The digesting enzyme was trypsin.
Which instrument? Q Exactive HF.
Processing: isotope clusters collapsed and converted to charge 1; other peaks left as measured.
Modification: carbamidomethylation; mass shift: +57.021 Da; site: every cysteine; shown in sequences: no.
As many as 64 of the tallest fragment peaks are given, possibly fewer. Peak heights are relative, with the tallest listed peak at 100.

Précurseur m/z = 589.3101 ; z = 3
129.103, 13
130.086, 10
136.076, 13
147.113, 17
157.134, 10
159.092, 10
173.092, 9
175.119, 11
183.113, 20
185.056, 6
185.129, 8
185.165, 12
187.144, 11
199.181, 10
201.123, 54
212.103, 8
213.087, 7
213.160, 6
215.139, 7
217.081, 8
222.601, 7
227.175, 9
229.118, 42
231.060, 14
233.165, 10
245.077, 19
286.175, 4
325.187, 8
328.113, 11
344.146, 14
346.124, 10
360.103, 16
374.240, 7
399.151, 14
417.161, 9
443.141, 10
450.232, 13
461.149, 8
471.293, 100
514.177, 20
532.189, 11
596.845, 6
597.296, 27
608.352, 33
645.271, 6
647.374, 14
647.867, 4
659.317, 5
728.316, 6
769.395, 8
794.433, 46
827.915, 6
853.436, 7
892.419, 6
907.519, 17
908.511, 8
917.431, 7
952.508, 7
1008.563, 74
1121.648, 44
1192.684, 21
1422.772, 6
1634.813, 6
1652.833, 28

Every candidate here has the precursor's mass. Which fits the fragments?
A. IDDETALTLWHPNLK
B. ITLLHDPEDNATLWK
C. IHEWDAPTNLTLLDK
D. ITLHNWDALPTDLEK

Chosen: A (IDDETALTLWHPNLK). Matched b and y fragment ions: 17 for A, 3 for B, 2 for C and 3 for D.

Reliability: 99%
Fragment matches:
- 129.103: y1-H2O
- 130.086: y1-NH3
- 147.113: y1
- 157.134: int AL-CO
- 159.092: W immonium
- 173.092: int TA
- 185.129: int AL
- 187.144: int LT-CO
- 201.123: a2
- 212.103: int PN
- 215.139: int LT
- 217.081: int DE-CO
- 229.118: b2
- 231.060: int DD
- 245.077: int DE
- 286.175: int TAL
- 325.187: int PNL
- 328.113: int DET-H2O
- 344.146: b3
- 346.124: int DET
- 360.103: int DDE
- 374.240: y3
- 417.161: int DETA
- 461.149: int DDET
- 471.293: y4
- 596.845: y10++
- 608.352: y5
- 645.271: b6
- 647.374: y11++
- 769.395: y13++
- 794.433: y6
- 907.519: y7
- 1008.563: y8
- 1121.648: y9
- 1192.684: y10
- 1422.772: y12
- 1634.813: y14-H2O
- 1652.833: y14